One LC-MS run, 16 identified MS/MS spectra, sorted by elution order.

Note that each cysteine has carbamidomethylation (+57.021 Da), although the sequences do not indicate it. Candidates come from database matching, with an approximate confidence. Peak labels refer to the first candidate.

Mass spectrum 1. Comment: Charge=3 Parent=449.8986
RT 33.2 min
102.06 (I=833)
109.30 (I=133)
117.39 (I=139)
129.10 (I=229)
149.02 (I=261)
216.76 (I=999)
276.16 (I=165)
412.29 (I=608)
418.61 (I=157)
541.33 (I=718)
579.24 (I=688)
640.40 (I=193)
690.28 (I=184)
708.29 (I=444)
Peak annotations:
276.16,y2+
579.24,y5+
708.29,y6+
412.29,b4+
541.33,b5+
640.40,b6+
129.10,y1-H2O+
690.28,y6-H2O+
102.06,E immonium
Sequences that fit: {"KALVEVEGDMEK": "90%"}
Molecular formula: C57H98N14O21S; Intensity explained: 71%; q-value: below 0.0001

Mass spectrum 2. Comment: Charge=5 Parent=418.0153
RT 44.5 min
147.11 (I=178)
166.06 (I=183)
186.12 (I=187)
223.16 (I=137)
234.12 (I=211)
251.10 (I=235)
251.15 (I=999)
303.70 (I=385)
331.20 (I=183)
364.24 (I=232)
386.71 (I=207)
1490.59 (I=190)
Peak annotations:
147.11,y1+
331.20,y6++
251.15,b2+
364.24,b3+
386.71,y7-H2O++
223.16,a2+
186.12,int GK
251.10,int YS
Sequences that fit: {"IHLEYSKDYFETGKVEK": "90%"}
Molecular formula: C96H144N22O30; Intensity explained: 71%; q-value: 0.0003

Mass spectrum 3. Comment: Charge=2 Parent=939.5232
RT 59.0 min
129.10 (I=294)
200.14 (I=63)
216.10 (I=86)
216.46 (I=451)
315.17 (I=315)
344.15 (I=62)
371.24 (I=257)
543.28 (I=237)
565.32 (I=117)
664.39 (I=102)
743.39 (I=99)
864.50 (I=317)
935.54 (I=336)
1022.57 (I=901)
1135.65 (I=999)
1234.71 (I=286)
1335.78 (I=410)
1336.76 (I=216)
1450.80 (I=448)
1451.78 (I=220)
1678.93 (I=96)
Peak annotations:
371.24,y3+
565.32,y5+
664.39,y6+
864.50,y8+
935.54,y9+
1022.57,y10+
1135.65,y11+
1234.71,y12+
1335.78,y13+
1450.80,y14+
1678.93,y16+
200.14,b2+
315.17,b3+
543.28,b5+
743.39,b7+
344.15,int DID
Sequences that fit: {"AKDIDTVISASIVGHPVR": "99%"}
Molecular formula: C82H140N24O26; Intensity explained: 80%; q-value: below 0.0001

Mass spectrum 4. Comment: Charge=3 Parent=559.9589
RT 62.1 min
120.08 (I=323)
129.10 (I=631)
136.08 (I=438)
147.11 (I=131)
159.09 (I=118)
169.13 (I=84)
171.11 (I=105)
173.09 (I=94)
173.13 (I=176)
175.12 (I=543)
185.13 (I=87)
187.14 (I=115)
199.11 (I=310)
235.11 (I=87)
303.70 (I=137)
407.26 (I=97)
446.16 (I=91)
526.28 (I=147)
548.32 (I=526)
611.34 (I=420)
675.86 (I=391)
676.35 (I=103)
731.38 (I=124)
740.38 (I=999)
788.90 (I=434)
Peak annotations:
175.12,y1+
548.32,y4+
611.34,y9++
675.86,y10++
740.38,y11++
788.90,y12++
526.28,y12+++
199.11,b2+
731.38,y11-H2O++
171.11,a2+
120.08,F immonium
136.08,Y immonium
Sequences that fit: {"TPEEFREQLPYIR": "99%"}
Molecular formula: C76H116N20O23; Intensity explained: 71%; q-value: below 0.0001

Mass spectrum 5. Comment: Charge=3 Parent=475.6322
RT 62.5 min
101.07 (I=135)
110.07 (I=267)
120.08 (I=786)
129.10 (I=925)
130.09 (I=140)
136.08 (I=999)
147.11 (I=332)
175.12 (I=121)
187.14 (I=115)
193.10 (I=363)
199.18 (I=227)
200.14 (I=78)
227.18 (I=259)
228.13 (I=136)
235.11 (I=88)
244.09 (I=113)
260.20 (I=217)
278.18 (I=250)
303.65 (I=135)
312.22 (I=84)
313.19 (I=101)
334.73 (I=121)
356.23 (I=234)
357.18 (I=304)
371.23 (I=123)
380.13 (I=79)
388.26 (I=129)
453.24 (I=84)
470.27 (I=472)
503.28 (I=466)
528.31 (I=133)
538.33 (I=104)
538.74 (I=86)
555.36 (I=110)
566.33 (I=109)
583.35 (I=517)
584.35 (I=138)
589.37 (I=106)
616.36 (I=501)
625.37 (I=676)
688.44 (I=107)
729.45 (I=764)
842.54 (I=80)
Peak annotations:
147.11,y1+
260.20,y2+
388.26,y3+
503.28,y4+
616.36,y5+
729.45,y6+
842.54,y7+
228.13,b2+
356.23,b3+
470.27,b4+
583.35,b5+
129.10,y1-H2O+
130.09,y1-NH3+
371.23,y3-NH3+
453.24,b4-NH3+
566.33,b5-NH3+
200.14,a2+
555.36,a5+
357.18,int LDQ
101.07,Q immonium
Sequences that fit: {"INKNIILLDQLK": "99%"}
Molecular formula: C65H117N17O18; Intensity explained: 52%; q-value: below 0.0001

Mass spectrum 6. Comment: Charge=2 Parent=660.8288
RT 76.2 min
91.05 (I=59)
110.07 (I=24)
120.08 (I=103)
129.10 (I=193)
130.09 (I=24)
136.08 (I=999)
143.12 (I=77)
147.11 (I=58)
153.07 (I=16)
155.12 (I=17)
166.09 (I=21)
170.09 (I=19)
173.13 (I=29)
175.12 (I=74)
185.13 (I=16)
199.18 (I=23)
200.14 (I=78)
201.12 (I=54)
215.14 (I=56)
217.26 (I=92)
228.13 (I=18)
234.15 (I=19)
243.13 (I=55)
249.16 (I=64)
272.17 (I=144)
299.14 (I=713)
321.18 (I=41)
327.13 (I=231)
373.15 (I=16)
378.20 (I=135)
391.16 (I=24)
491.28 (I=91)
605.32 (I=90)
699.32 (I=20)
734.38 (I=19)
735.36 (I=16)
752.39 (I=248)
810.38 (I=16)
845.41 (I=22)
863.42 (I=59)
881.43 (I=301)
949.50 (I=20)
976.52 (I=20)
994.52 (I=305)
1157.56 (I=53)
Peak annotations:
147.11,y1+
234.15,y2+
321.18,y3+
378.20,y4+
491.28,y5+
605.32,y6+
752.39,y7+
881.43,y8+
994.52,y9+
1157.56,y10+
327.13,b2+
129.10,y1-H2O+
130.09,y1-NH3+
734.38,y7-H2O+
735.36,y7-NH3+
863.42,y8-H2O+
976.52,y9-H2O+
299.14,a2+
200.14,int NL-CO
215.14,int IE-CO
228.13,int NL
243.13,int IE
373.15,int EFN-H2O
391.16,int EFN
120.08,F immonium
136.08,Y immonium
Sequences that fit: {"YYIEFNLGSSK": "99%"}
Molecular formula: C62H89N13O19; Intensity explained: 83%; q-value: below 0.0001

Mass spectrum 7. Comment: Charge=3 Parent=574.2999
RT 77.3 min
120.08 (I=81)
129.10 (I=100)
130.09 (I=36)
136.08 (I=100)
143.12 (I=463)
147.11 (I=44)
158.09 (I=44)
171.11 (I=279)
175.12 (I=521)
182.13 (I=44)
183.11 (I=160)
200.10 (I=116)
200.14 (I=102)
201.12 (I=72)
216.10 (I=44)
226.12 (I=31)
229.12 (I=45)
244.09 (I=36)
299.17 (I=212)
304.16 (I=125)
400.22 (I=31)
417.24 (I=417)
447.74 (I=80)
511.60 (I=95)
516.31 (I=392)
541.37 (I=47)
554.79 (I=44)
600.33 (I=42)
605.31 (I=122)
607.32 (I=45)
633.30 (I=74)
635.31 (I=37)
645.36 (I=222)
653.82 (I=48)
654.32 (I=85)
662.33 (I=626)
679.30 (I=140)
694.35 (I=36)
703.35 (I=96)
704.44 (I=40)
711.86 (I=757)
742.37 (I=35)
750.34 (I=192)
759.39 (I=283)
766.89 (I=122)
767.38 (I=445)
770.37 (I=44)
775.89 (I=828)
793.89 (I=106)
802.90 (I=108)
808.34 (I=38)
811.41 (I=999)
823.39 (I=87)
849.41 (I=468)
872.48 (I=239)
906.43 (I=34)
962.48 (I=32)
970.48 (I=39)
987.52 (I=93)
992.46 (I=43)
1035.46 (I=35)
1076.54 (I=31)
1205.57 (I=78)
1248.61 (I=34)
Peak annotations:
147.11,y1+
516.31,y4+
645.36,y5+
1248.61,y10+
129.10,b2++
1076.54,b9+
1205.57,b10+
130.09,y1-NH3+
Sequences that fit: {"KKSEEMTELEQLQK": "85%", "none of these": "15%"}
Molecular formula: C72H125N19O27S; Intensity explained: 9%; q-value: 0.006

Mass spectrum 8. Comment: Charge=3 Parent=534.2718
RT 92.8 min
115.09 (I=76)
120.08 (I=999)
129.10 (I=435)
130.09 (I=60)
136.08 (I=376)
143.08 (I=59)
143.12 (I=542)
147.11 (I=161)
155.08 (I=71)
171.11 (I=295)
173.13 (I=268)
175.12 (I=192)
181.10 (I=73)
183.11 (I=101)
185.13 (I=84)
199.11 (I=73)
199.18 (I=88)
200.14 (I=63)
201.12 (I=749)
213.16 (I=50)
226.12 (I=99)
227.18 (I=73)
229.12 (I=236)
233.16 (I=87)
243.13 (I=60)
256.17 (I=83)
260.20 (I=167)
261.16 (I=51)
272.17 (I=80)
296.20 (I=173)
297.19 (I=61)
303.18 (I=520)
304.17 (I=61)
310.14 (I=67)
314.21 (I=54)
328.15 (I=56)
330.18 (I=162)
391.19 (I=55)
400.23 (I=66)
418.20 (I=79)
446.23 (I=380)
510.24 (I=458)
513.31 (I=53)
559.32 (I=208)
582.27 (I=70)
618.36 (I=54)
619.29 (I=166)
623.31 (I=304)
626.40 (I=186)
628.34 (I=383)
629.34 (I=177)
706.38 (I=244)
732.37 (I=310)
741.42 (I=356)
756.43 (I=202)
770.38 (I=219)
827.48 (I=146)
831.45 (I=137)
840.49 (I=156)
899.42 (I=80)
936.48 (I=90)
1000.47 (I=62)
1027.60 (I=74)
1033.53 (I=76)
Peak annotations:
175.12,y1+
510.24,y4+
623.31,y5+
770.38,y6+
899.42,y7+
1000.47,y8+
171.11,b2+
446.23,y4-CH4SO+
559.32,y5-CH4SO+
706.38,y6-CH4SO+
1033.53,y9-CH4SO+
143.12,a2+
310.14,int PTE-H2O
328.15,int PTE
120.08,F immonium
136.08,Y immonium
Sequences that fit: {"GLIGYPTEFLSM(+15.99)TR": "99%"}
Molecular formula: C72H113N17O22S; Intensity explained: 39%; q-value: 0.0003

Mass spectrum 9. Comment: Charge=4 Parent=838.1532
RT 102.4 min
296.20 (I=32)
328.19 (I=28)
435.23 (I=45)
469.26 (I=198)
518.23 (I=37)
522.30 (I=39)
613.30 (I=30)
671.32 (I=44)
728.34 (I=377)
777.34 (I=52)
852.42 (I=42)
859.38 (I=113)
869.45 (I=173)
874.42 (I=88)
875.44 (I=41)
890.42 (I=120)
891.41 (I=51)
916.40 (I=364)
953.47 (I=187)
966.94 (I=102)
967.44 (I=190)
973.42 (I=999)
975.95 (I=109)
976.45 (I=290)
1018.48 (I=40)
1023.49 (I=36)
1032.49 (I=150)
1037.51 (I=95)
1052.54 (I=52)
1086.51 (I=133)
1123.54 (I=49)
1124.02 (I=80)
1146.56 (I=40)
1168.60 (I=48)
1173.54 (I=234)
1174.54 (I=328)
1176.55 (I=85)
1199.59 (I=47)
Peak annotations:
469.26,y3+
671.32,y5+
728.34,y6+
859.38,y7+
916.40,y8+
973.42,y9+
1086.51,y10+
1173.54,y11+
518.23,b5+
874.42,b8+
1037.51,b9+
1174.54,b10+
975.95,b17++
1032.49,b18++
613.30,b6-H2O+
966.94,b17-H2O++
967.44,b17-NH3++
1023.49,b18-H2O++
1123.54,b20-H2O++
1124.02,b20-NH3++
1146.56,a10+
Sequences that fit: {"AVMDTIKDYHPKGDDYTIISIGGMGSDFFR": "90%"}
Molecular formula: C149H225N37O47S2; Intensity explained: 73%; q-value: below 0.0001
Looks chimeric with: LGDRVQLVGDDFFVTNTDYLAR/3 at m/z 838.76, with y4+ 522.30, y7+ 852.42, y8+ 953.47, y9+ 1052.54, b11+ 1168.60

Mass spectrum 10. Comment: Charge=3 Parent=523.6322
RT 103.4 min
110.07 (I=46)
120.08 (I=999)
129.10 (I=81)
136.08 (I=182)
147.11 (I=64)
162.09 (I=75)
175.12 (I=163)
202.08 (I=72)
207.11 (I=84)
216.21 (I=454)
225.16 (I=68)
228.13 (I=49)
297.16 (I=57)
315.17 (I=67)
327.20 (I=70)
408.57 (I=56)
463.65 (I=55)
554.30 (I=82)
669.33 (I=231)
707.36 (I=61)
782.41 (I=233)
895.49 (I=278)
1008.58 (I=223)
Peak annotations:
175.12,y1+
554.30,y4+
669.33,y5+
782.41,y6+
895.49,y7+
1008.58,y8+
207.11,a2+
202.08,int SGG
228.13,int GGL
315.17,int SGGL
110.07,H immonium
120.08,F immonium
Sequences that fit: {"FSGGLVLLLDEIHR": "90%"}
Molecular formula: C72H117N19O20; Intensity explained: 67%; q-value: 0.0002

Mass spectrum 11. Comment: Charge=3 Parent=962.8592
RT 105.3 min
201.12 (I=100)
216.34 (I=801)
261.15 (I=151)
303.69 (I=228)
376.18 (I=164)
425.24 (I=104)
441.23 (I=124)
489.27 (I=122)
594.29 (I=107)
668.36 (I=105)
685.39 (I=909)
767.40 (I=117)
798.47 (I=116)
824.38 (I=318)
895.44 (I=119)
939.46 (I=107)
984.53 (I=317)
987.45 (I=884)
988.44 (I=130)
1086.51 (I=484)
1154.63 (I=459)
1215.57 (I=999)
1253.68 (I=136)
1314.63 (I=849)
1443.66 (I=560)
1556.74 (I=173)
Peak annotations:
261.15,y2+
376.18,y3+
489.27,y4+
685.39,y6+
798.47,y7+
984.53,y9+
1154.63,y11+
668.36,y6-NH3+
425.24,int DIPV
Sequences that fit: {"LKDLGYYHSTLAGLTVGIADIPVIDNK": "90%"}
Molecular formula: C132H212N32O40; Intensity explained: 28%; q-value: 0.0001

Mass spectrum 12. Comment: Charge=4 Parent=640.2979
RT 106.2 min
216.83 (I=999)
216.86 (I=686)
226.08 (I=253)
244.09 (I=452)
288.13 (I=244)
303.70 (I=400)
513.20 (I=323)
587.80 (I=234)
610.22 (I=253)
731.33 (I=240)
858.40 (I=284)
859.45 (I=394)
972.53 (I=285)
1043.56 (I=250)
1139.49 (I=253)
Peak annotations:
731.33,y6+
859.45,y7+
972.53,y8+
1043.56,y9+
587.80,y10++
244.09,b2+
226.08,b2-H2O+
513.20,b4-H2O+
288.13,int TW
Sequences that fit: {"NETWLDDYAEFMAIKEHFGNK": "90%"}
Molecular formula: C116H164N28O36S; Intensity explained: 48%; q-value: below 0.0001

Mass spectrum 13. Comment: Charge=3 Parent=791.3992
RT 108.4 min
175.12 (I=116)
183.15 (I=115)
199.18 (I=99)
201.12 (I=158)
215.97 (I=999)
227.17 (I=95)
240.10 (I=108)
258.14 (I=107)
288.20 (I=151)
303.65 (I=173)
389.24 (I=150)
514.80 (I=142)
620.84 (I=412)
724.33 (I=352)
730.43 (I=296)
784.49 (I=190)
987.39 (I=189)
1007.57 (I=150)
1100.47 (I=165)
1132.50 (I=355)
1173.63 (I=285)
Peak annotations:
389.24,y3+
730.43,y6+
1173.63,y10+
987.39,b9+
1100.47,b10+
258.14,y2-H2O+
Sequences that fit: {"GDKDEGQEQLVDNTIEVILEK": "90%"}
Molecular formula: C100H166N26O40; Intensity explained: 25%; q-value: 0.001

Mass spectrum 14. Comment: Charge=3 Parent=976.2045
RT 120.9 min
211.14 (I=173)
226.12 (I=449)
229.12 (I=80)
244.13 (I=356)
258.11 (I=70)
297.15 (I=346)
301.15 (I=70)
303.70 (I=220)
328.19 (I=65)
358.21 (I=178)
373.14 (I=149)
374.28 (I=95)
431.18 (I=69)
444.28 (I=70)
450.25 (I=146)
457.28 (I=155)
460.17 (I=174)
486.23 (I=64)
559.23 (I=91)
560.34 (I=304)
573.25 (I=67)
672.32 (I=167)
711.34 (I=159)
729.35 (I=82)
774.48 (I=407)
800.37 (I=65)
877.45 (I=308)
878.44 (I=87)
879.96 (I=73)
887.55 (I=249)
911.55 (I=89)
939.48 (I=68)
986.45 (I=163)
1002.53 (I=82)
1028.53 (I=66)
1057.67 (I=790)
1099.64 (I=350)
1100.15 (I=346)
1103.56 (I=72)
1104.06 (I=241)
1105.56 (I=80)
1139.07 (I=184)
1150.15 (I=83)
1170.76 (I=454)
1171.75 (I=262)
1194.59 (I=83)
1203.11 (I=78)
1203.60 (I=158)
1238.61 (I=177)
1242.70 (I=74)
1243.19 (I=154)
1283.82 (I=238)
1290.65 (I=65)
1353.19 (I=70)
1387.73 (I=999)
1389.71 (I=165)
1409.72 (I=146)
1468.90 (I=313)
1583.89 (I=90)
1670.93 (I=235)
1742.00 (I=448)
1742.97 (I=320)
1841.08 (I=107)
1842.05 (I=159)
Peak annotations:
374.28,y3+
560.34,y5+
774.48,y7+
887.55,y8+
444.28,y8++
1057.67,y10+
1170.76,y11+
1283.82,y12+
1468.90,y14+
1742.00,y17+
1841.08,y18+
1099.64,y21++
1150.15,y22++
1242.70,y24++
244.13,b3+
729.35,b8+
939.48,b10+
226.12,b3-H2O+
297.15,b4-H2O+
711.34,b8-H2O+
211.14,int PI
301.15,int TAQ
358.21,int PIF
457.28,int PIFV
1243.19,y24++ 13C
Sequences that fit: {"AATAQGQTPIFVASDGQLLGLITIADKVK": "90%"}
Molecular formula: C131H220N34O41; Intensity explained: 50%; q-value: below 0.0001

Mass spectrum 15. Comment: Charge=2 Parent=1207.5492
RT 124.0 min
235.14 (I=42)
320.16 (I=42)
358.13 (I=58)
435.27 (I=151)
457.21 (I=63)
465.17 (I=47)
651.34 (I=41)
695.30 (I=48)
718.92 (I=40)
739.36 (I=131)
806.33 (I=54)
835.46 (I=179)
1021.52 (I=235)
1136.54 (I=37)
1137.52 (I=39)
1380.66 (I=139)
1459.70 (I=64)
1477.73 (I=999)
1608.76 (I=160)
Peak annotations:
435.27,y3+
651.34,y5+
835.46,y7+
1021.52,y9+
1136.54,y10+
1380.66,y12+
1477.73,y13+
739.36,y13++
1608.76,y14+
320.16,b3+
806.33,b8+
1459.70,y13-H2O+
235.14,a2+
358.13,int DGGQ
457.21,int PPFD
Sequences that fit: {"VYGEDGGQMPPFDADALTDFIR": "90%"}
Molecular formula: C107H156N26O36S; Intensity explained: 93%; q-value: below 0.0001

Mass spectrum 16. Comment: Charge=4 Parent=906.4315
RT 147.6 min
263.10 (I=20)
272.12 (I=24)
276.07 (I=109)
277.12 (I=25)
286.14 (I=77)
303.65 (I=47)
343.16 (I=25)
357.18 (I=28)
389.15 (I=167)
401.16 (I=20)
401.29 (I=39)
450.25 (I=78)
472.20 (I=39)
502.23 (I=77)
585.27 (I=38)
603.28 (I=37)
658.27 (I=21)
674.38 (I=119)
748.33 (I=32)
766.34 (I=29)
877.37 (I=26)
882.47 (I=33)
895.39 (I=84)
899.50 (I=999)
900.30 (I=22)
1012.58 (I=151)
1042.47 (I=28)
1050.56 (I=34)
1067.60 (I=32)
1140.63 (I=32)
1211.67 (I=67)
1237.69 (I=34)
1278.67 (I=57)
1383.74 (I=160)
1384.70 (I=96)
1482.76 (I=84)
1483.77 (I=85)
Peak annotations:
401.29,y3+
674.38,y6+
899.50,y8+
450.25,y8++
1012.58,y9+
1140.63,y10+
1211.67,y11+
1383.74,y13+
276.07,b2+
389.15,b3+
502.23,b4+
603.28,b5+
766.34,b6+
895.39,b7+
1042.47,b8+
882.47,y8-NH3+
585.27,b5-H2O+
748.33,b6-H2O+
877.37,b7-H2O+
272.12,int VGD
277.12,int EF
286.14,int VDA
343.16,int ENV
357.18,int ADGL
Sequences that fit: {"CDLLTYEFENVDADGLDAVVGDAQLPQGTDLLR": "90%"}
Molecular formula: C156H244N40O57S; Intensity explained: 81%; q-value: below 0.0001

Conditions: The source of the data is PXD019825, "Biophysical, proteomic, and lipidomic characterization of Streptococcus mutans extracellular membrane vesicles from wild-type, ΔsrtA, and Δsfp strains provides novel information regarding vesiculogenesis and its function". organism=Streptococcus mutans serotype C. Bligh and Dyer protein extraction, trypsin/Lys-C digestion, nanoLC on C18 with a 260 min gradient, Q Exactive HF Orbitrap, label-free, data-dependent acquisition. Recorded for this sample: material: cytoplasmic membrane; medium: Terleckyj defined medium; genotype: srtA deletion. Digestion protease: trypsin. What were the spectra measured on? Q Exactive HF.